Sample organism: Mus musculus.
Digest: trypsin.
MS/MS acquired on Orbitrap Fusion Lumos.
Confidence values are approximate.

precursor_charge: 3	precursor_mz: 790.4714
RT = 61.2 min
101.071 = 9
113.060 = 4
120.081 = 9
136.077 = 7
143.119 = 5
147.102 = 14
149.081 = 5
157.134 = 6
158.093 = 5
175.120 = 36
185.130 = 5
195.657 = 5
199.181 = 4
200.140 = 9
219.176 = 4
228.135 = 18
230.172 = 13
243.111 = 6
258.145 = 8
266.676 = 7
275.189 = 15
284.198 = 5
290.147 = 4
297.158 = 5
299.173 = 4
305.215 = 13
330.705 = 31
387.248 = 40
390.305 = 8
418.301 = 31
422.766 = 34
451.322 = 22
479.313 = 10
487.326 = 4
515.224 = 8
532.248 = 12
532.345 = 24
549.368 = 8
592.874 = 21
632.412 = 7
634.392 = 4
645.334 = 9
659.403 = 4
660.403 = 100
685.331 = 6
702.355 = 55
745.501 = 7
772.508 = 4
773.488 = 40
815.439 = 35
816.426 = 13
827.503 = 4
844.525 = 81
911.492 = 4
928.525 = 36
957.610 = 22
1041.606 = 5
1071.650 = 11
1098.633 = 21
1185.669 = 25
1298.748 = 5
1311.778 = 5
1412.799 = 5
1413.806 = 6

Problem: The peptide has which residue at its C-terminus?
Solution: R, that is, arginine.

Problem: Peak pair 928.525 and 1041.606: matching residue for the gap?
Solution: The interval measures 113.081 and matches leucine or isoleucine (L/I), residue mass 113.084.

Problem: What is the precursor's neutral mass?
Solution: In daltons, 2368.392, from (m/z − 1.00728) × 3.

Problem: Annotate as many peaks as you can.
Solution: 175.120 = y_1, 290.147 = y_2, 532.248 = y_4, 645.334 = y_5, 702.355 = y_6, 815.439 = y_7, 928.525 = y_8, 1041.606 = y_9, 1098.633 = y_10, 1185.669 = y_11, 1298.748 = y_12, 1412.799 = y_13, 418.301 = b_1, 532.345 = b_2, 660.403 = b_3, 773.488 = b_4, 844.525 = b_5, 957.610 = b_6, 1071.650 = b_7, 158.093 = y_1-17, 515.224 = y_4-17, 685.331 = y_6-17, 911.492 = y_8-17, 827.503 = b_5-17, 390.305 = a_1, 632.412 = a_3, 157.134 = LA-28 internal, 185.130 = LA internal, 200.140 = IN-28 internal, 228.135 = IN internal, 243.111 = NQ internal, 258.145 = LSG internal, 284.198 = GII internal, 299.173 = AIN internal, 101.071 = Imm-Q, 305.215 = cleaved tag, 1413.806 = y_13 M+1

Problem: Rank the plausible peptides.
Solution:
#1 [+304.2071]-LNQLAINLSGIILGINQDR [0.99]

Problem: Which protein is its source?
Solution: Laminin subunit alpha-5 (Lama5, Q61001), residues 2497 to 2515 (shared; other genes: 1).

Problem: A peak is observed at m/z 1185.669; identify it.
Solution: The ion observed at m/z 1185.669 is y_11. It represents the last 11 residues (SGIILGINQDR), charge 1+.

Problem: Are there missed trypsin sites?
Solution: Zero.